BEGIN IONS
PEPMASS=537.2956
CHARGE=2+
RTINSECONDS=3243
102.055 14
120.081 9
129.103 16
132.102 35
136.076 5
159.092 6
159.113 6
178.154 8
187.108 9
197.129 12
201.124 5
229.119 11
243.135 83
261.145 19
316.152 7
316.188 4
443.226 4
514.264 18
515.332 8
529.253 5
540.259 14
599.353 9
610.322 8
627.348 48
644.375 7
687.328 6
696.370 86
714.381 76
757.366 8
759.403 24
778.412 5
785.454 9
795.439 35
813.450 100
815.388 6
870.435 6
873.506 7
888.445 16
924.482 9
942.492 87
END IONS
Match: KEANAISVEL
ID confidence: almost certain
Next best: none found
Modified residues: none
Elemental formula: C46H80N12O17
Intensity explained: 80%
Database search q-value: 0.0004
Precursor neutral mass: 1072.577 Da
Order taken from the database: K1-N4
Explained peaks: 813.450 (b8) | 942.492 (b9) | 696.370 (b7-H2O) | 243.135 (y2-H2O) | 714.381 (b7) | 627.348 (b6) | 795.439 (b8-H2O) | 132.102 (y1) | 261.145 (y2) | 514.264 (b5) | 102.055 (imm. E) | 229.119 (internal VE) | 924.482 (b9-H2O) | 187.108 (internal SV) | 785.454 (a8) | 599.353 (a6) | 610.322 (b6-NH3) | 316.152 (internal SVE) | 159.113 (internal SV-CO) | 201.124 (internal IS) | 443.226 (b4)

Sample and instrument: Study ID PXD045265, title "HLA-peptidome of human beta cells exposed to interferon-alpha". Sample source (organism): Homo sapiens. Immunopeptidomics of the human ECN90 beta-cell line, resting or exposed to interferon-alpha, to see how the cytokine changes the HLA class I peptide repertoire. Only interferon-alpha-treated runs are present in this subset, with biological replicates split into odd and even HPLC fractions. Recorded for this sample: strain: ECN90 beta-cell line; material: pancreatic beta cells; treatment: interferon-alpha; fraction: even HPLC fractions pool. Prep note: protease digestion skipped. MS/MS acquired on Q Exactive HF.